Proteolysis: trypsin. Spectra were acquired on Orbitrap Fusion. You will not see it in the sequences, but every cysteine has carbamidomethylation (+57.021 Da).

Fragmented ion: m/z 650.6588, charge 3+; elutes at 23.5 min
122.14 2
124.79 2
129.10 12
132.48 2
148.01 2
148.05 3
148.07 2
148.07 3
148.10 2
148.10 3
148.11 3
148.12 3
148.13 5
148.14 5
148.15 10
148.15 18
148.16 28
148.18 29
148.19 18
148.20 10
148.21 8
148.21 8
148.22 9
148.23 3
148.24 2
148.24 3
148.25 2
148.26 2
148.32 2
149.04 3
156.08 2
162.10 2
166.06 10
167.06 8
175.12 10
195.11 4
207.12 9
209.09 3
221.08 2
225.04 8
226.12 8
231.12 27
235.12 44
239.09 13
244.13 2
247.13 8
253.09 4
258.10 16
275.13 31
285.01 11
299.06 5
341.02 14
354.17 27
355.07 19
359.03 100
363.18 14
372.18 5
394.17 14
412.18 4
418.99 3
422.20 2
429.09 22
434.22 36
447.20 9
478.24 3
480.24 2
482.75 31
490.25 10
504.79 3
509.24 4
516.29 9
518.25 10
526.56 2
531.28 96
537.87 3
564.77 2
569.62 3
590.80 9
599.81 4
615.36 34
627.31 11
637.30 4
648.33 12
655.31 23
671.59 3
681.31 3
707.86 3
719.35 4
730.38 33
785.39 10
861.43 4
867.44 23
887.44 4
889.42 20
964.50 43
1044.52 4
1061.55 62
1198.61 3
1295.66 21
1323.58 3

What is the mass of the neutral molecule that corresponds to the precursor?
Take the m/z, subtract 1.00728, multiply what remains by 3, and you get 1948.955 Da.

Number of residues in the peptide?
17 residues in total.

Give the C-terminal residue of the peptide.
Arginine, R.

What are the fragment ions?
175.12 y_1, 195.11 internal-PP, 207.12 internal-HP-CO, 226.12 b_2-H2O, 235.12 internal-HP, 244.13 b_2, 247.13 internal-HH-CO, 253.09 internal-HD, 275.13 internal-HH, 363.18 b_3-H2O, 372.18 internal-HHP, 412.18 internal-HHH, 434.22 y_8^2, 447.20 internal-PPHD, 482.75 y_9^2, 490.25 a_4, 509.24 internal-HHHP, 516.29 y_5, 518.25 b_4, 531.28 y_10^2, 569.62 y_15^3, 590.80 y_11-H2O^2, 599.81 y_11^2, 615.36 y_6, 627.31 a_5, 637.30 b_5-H2O, 648.33 y_12^2, 655.31 b_5, 681.31 internal-PHPPHD, 707.86 y_13-H2O^2, 730.38 y_7, 785.39 y_14^2, 867.44 y_8, 889.42 b_7, 964.50 y_9, 1044.52 y_10-NH3, 1061.55 y_10, 1198.61 y_11, 1295.66 y_12

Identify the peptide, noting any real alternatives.
DKHHHPHPPHDVNGVAR (confidence 99%)